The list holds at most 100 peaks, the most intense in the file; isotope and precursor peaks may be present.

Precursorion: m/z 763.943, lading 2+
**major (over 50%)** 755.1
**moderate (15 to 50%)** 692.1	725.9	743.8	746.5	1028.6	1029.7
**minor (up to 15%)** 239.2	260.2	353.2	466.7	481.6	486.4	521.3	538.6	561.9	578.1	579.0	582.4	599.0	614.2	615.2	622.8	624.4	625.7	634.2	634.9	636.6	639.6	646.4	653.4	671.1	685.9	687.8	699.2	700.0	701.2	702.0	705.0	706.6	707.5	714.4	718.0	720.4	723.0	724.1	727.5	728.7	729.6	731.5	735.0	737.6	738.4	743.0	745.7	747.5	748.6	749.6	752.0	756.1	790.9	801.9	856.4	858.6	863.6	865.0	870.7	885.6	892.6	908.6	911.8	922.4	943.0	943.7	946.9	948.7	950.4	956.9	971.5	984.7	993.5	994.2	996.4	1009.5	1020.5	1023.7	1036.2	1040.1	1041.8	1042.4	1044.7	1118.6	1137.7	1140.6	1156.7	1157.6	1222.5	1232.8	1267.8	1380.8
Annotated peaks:
260.2	y(2) +LK
486.4	y(4) +LL
727.5	y(6) +LQ
971.5	y(8) +DE
1028.6	y(9) +G
1156.7	y(10) +K
353.2	b(3)-H2O
653.4	b(6)-H2O
634.2	b(11) 2+ or y(11)-H2O 2+
755.1	prec-H2O 2+
1029.7	y(9) 13C
1157.6	y(10) 13C
Assignment: ELQKGDELQLLLK (0.99)
Modifications: none
Elemental formula: C68H119N17O22
Monoisotopic mass: 1525.8716 Da
Intensity explained: 31%
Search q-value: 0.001
Residues whose order the peaks leave open: E1-Q3, D6-E7, L8-Q9, L12-K13

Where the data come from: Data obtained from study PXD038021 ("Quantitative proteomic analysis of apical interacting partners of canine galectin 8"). Sample origin: Canis lupus familiaris. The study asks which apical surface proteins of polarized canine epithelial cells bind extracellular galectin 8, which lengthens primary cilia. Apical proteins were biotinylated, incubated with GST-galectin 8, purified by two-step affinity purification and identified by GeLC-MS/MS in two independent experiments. Sample conditions: treatment: GST-galectin 8 pull-down; extract: apical biotinylation and two-step affinity purification. Cleavage enzyme: trypsin. The peptide ions were fragmented by CID; the mass spectrometer was LTQ Orbitrap Elite. The fragment scans are low resolution (about ±0.5 m/z).